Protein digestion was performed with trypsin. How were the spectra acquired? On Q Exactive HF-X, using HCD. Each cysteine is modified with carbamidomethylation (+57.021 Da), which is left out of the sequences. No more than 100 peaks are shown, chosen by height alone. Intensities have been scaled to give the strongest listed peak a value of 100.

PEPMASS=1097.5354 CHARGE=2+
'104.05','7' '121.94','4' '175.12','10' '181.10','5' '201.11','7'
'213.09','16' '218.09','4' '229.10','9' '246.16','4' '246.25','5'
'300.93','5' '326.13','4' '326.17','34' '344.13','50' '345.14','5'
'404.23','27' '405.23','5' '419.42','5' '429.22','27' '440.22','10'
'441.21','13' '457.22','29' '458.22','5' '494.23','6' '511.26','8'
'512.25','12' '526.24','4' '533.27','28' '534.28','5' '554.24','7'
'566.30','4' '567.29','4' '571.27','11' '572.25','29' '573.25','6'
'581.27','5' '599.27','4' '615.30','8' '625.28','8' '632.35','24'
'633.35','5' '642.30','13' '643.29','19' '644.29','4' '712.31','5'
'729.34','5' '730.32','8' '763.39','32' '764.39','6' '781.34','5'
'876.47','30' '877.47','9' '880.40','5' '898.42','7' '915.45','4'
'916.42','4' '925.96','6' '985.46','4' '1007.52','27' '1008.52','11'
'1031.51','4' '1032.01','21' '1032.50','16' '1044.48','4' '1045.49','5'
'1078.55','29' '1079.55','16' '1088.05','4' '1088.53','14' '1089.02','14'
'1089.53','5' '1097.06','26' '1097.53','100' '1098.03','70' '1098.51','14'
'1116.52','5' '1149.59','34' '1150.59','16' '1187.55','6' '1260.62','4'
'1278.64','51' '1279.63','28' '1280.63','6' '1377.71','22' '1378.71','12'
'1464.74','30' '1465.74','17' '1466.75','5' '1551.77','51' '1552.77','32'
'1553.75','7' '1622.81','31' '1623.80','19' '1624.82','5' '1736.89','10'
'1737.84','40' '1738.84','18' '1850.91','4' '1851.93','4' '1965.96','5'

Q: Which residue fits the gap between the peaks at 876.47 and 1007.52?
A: The gap amounts to 131.05; the matching residue is methionine (M) at residue mass 131.04.

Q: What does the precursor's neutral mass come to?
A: By the relation M = (m/z − 1.00728) × 2, M is 2193.056 Da.

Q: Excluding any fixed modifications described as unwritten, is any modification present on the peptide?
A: Yes, it carries deamidation on N5.

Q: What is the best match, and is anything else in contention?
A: MPDLN(deam)ASSVEAAMLMVEGTAR
Confidence: 90%
Not ruled out: MPDLNASSVEAAMLMVEGTAR isolated at M+1, 10%

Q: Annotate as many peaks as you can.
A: 104.05 -> imm(M), 175.12 -> y1, 201.11 -> a2, 213.09 -> PD internal, 229.10 -> b2, 246.16 -> y2, 326.13 -> b3-H2O, 326.17 -> PDL internal, 344.13 -> b3, 345.14 -> b3 M+1, 404.23 -> y4, 405.23 -> y4 M+1, 429.22 -> a4, 441.21 -> PDLN(deam) internal, 457.22 -> b4, 458.22 -> b4 M+1, 512.25 -> PDLN(deam)A internal, 533.27 -> y5, 534.28 -> y5 M+1, 554.24 -> b5-H2O, 566.30 -> y11-H2O++, 572.25 -> b5, 573.25 -> b5 M+1, 599.27 -> PDLN(deam)AS internal, 625.28 -> b6-H2O, 632.35 -> y6, 633.35 -> y6 M+1, 643.29 -> b6, 644.29 -> b6 M+1, 712.31 -> b7-H2O, 730.32 -> b7, 763.39 -> y7, 764.39 -> y7 M+1, 876.47 -> y8, 877.47 -> y8 M+1, 898.42 -> b9-H2O, 916.42 -> b9, 925.96 -> y18++, 1007.52 -> y9, 1008.52 -> y9 M+1, 1032.01 -> y20++, 1078.55 -> y10, 1079.55 -> y10 M+1, 1088.53 -> parent-H2O++, 1089.02 -> parent-NH3++, 1097.53 -> parent++, 1098.03 -> parent++ M+1, 1116.52 -> b11, 1149.59 -> y11, 1150.59 -> y11 M+1, 1187.55 -> b12, 1260.62 -> y12-H2O, 1278.64 -> y12, 1279.63 -> y12 M+1, 1280.63 -> y12 M+2, 1377.71 -> y13, 1378.71 -> y13 M+1, 1464.74 -> y14, 1465.74 -> y14 M+1, 1466.75 -> y14 M+2, 1551.77 -> y15, 1552.77 -> y15 M+1, 1622.81 -> y16, 1623.80 -> y16 M+1, 1624.82 -> y16 M+2, 1737.84 -> y17, 1738.84 -> y17 M+1, 1850.91 -> y18, 1965.96 -> y19

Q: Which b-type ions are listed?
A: b2, b3, b4, b5, b6, b7, b9, b11 and b12.

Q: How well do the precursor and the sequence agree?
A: Compared with the calculated m/z (1097.5131), the error amounts to +20.4 ppm.

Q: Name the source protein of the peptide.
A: Large ribosomal subunit protein uL11 (rplK, A0A1D2L494, Brochothrix thermosphacta), residues 113 to 133.

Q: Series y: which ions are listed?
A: y1, y2, y4, y5, y6, y7, y8, y9, y10, y11, y12, y13, y14, y15, y16, y17, y18, y19 and y20.